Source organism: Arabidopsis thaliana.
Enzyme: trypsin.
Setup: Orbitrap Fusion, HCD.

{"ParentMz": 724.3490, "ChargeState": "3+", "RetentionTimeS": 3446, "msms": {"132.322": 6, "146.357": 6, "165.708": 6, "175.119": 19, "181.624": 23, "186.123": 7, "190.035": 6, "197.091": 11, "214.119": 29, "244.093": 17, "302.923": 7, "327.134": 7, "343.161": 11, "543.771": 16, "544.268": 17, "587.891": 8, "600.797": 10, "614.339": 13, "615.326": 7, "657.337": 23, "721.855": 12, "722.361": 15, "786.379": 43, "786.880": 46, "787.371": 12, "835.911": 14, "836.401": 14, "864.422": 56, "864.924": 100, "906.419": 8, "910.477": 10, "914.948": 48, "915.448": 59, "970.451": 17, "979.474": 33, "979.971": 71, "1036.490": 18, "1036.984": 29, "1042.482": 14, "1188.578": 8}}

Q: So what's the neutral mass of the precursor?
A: Take the m/z, subtract 1.00728, multiply what remains by 3, and you get 2170.025 Da.

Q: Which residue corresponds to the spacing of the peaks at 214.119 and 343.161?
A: Here the gap is 129.042, a match for glutamate (E) with its residue mass of 129.043.

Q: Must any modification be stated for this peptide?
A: No, there is none to report.

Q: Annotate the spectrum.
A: y1 (175.119), y5 (614.339), y9^2 (543.771), y10^2 (600.797), y11^2 (657.337), y12^2 (721.855), y13^2 (786.379), y14^2 (835.911), y15^2 (864.422), y16^2 (914.948), y17^2 (979.474), y18^2 (1036.490), b2 (214.119), b3 (343.161), b2-NH3 (197.091), a2 (186.123), int NE (244.093), y9^2 iso1 (544.268), y12^2 iso1 (722.361), y13^2 iso1 (786.880), y15^2 iso1 (864.924), y16^2 iso1 (915.448), y17^2 iso1 (979.971), y18^2 iso1 (1036.984)

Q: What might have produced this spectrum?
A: VNETGVEELNPYPDRPGER (secure)